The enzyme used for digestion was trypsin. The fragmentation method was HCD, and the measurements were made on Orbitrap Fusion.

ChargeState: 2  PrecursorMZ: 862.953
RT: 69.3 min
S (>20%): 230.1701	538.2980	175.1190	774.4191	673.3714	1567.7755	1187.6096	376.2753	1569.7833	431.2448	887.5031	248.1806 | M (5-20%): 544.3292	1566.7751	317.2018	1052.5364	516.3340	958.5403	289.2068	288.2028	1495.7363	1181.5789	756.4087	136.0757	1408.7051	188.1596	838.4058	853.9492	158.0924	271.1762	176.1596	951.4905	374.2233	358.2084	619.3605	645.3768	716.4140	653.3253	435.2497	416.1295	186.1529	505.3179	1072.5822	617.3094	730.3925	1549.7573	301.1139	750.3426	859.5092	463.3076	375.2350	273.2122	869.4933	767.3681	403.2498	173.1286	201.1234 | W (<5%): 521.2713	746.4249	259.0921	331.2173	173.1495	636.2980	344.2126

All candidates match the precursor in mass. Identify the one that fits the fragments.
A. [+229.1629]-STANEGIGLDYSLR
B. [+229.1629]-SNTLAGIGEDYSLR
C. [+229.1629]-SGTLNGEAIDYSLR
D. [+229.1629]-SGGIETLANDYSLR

Answer: D ([+229.1629]-SGGIETLANDYSLR). Matched ions (b and y): 9 for A, 12 for B, 10 for C and 21 for D.

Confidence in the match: 99%
Peaks accounted for:
230.17: intact tag
538.30: y4
175.12: y1
774.42: b6
673.37: b5
1187.61: b10
431.24: b3
887.50: b7
544.33: b4
317.20: b1
1052.54: y9
516.33: a4
958.54: b8
289.21: a1
288.20: y2
1181.58: y10
756.41: b6-H2O
136.08: Y immonium
1408.71: y13
838.41: y7
853.95: precursor-H2O^2
158.09: y1-NH3
271.18: y2-NH3
951.49: y8
374.22: b2
358.21: y3-NH3
645.38: a5
653.33: y5
1072.58: b9
301.11: internal AND
750.34: y6-NH3
859.51: a7
375.24: y3
869.49: b7-H2O
767.37: y6
403.25: a3
173.13: internal SL-CO
201.12: internal SL
521.27: y4-NH3
746.42: a6
636.30: y5-NH3